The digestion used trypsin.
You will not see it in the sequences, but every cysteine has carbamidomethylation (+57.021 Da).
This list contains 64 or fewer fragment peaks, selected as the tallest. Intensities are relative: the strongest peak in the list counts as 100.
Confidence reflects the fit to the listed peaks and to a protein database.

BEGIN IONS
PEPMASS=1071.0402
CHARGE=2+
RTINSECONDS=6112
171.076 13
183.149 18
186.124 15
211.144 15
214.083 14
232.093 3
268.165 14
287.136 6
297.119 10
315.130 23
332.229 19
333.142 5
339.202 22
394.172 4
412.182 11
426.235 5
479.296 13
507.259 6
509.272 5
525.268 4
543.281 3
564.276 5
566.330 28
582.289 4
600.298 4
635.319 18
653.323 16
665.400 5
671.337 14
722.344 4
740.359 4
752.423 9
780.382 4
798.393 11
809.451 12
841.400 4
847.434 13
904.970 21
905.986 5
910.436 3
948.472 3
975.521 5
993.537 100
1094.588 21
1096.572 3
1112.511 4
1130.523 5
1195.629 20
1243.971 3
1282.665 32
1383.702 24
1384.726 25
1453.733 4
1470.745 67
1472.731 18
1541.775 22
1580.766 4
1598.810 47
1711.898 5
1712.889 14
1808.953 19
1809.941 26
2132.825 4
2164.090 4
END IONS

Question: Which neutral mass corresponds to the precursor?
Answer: Using (m/z − 1.00728) × 2, the mass is 2140.066 Da.

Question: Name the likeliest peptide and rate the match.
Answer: SGSTPLGASTSTTPSGSVSFGKK
How sure: high

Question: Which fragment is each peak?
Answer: 183.149 = internal-PL-CO | 186.124 = internal-GK | 211.144 = internal-PL | 214.083 = b3-H2O | 232.093 = b3 | 268.165 = internal-PLG | 315.130 = b4-H2O | 332.229 = y3 | 333.142 = b4 | 339.202 = internal-PLGA | 412.182 = b5-H2O | 426.235 = internal-PLGAS | 479.296 = y4 | 525.268 = b6-H2O | 543.281 = b6 | 566.330 = y5 | 582.289 = b7-H2O | 600.298 = b7 | 653.323 = b8-H2O | 665.400 = y6 | 671.337 = b8 | 740.359 = b9-H2O | 752.423 = y7 | 809.451 = y8 | 841.400 = b10-H2O | 847.434 = y18-H2O²⁺ | 904.970 = y19²⁺ | 975.521 = y10-H2O | 993.537 = y10 | 1094.588 = y11 | 1130.523 = b13-H2O | 1195.629 = y12 | 1282.665 = y13 | 1383.702 = y14 | 1453.733 = y15-NH3 | 1470.745 = y15 | 1541.775 = y16 | 1580.766 = y17-H2O | 1598.810 = y17 | 1711.898 = y18 | 1808.953 = y19 | 1809.941 = y19+i

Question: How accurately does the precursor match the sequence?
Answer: The error is +0.5 ppm relative to the theoretical m/z of 1071.0397.

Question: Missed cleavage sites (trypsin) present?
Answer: Cleavage was missed after K22, for a total of 1.